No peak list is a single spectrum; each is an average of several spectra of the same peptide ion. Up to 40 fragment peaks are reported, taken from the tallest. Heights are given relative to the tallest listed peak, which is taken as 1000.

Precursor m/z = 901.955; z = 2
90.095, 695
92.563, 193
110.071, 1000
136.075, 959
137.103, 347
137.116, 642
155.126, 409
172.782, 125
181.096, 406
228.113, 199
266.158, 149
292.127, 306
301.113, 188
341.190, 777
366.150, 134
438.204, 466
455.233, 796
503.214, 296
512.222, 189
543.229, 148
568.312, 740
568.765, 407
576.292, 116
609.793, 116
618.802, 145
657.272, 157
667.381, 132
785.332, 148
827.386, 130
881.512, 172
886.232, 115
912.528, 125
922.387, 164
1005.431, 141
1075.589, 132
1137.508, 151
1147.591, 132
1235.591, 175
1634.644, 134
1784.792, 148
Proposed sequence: YQGGHNAGHTLVINGEK[Label:13C(6)15N(2)] (0.99)
Modifications: a heavy SILAC label on K17
Formula: C71[13C]6H119N23[15N]2O25
Share of listed intensity explained: 74%
Backbone bonds with an ion: 12 of 16
Protein: Adenylosuccinate synthetase (purA, P0A7D4)
Position in protein: 34-50
Taxon: Escherichia coli
Residues whose order the peaks leave open: Y1-Q2, G3-H5, G15-E16
Peak labels:
110.071 Imm-H
136.075 Imm-Y
137.116 y1-H2O
155.126 y1
266.158 y2-H2O
292.127 b2
301.113 int. NGE
341.190 y3
366.150 int. GGHN
438.204 y4-NH3
455.233 y4
503.214 b10-H2O++
512.222 b10++
543.229 b5
568.312 y5
568.765 b11++
609.793 b12-NH3++
657.272 b6
667.381 y6
785.332 b8
881.512 y8
922.387 b9
1005.431 b10-H2O
1075.589 y10
1235.591 b12

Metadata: This sample is of Escherichia coli origin. The method of fragmentation was HCD.